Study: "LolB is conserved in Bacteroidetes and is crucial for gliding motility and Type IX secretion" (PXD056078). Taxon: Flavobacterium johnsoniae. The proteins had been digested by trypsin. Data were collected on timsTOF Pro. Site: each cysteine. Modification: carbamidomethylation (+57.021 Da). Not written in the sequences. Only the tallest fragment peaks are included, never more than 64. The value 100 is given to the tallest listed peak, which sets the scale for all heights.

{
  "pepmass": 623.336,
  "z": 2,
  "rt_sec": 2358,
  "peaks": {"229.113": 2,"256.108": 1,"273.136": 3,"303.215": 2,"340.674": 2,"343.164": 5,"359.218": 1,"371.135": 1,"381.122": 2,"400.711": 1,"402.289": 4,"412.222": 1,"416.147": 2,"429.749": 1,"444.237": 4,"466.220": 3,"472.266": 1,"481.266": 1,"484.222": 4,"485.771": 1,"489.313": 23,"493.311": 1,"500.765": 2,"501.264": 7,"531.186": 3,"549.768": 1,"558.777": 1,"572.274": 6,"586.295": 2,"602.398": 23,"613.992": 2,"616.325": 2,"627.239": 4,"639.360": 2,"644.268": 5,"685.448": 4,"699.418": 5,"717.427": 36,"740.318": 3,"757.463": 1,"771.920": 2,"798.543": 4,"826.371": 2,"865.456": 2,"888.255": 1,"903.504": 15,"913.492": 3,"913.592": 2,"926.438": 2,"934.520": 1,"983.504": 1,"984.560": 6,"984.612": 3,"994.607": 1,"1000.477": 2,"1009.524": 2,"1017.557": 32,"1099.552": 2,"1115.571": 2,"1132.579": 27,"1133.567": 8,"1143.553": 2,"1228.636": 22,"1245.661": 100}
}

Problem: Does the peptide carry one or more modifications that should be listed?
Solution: No reportable modification.

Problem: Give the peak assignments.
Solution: parent at 1245.661 | y6 at 717.427 | y8 at 1017.557 | y9 at 1132.579 | y4 at 489.313 | y5 at 602.398 | y7 at 903.504 | b3 at 343.164 | y6-H2O at 699.418 | b5 at 644.268 | b5-NH3 at 627.239 | y3 at 402.289 | int(DNWD) at 531.186 | b6-NH3 at 740.318 | y2 at 303.215 | b7-H2O at 826.371 | y8-NH3²⁺ at 500.765 | b8-NH3 at 926.438 | y6²⁺ at 359.218

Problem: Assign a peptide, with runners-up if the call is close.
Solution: LDNWDLSVKR
Assignment confidence: 99%
Also possible: none

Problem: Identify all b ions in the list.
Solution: b3 and b5.

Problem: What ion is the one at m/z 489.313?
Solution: That peak, m/z 489.313, is y4: the last 4 residues (SVKR), charge 1+.

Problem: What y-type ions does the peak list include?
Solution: y2, y3, y4, y5, y6, y7, y8 and y9.